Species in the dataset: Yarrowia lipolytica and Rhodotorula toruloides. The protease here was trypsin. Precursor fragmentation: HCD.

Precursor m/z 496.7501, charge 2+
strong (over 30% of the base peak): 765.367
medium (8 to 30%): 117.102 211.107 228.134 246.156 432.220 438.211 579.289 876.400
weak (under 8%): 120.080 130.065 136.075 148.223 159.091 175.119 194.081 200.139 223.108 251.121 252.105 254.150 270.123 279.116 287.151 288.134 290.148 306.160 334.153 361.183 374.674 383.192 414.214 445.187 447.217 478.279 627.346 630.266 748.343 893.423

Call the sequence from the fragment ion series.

Precursor record: m/z 496.7501 | charge 2+ | neutral mass 991.486 Da.

y series, read from the C-terminus, starting from water plus a proton (19.018):
y1 175.119: +156.101 = R
y2 246.156: +71.037 = A
y3 361.183: +115.027 = D
y4 432.220: +71.037 = A
y5 579.289: +147.069 = F
y6 765.367: +186.078 = W
y7 893.423: +128.056 = Q
Between the last y ion and the whole peptide (MH+): 99.07 = V

b ladder, read from the N-terminal end, beginning with a proton (1.007):
b2 228.134: +227.127 = a gap that may be A + R, or L/I + N, or Q + V (this step gives no order)
b3 414.214: +186.080 = W

Peptide: VQWFADAR | calculated mass: 991.488 Da.

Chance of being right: 0.99
Peak identities:
y6: 765.367
b2: 228.134
y2: 246.156
y5: 579.289
b2-NH3: 211.107
y7-H2O^2: 438.211
y7-NH3: 876.400
y4: 432.220
imm(W): 159.091
y6-NH3^2: 374.674
b3: 414.214
imm(F): 120.080
y3: 361.183
y7: 893.423
y1: 175.119
a2: 200.139
internal WF-CO: 306.160
y6-NH3: 748.343
internal WF: 334.153
y5^2: 290.148
y7^2: 447.217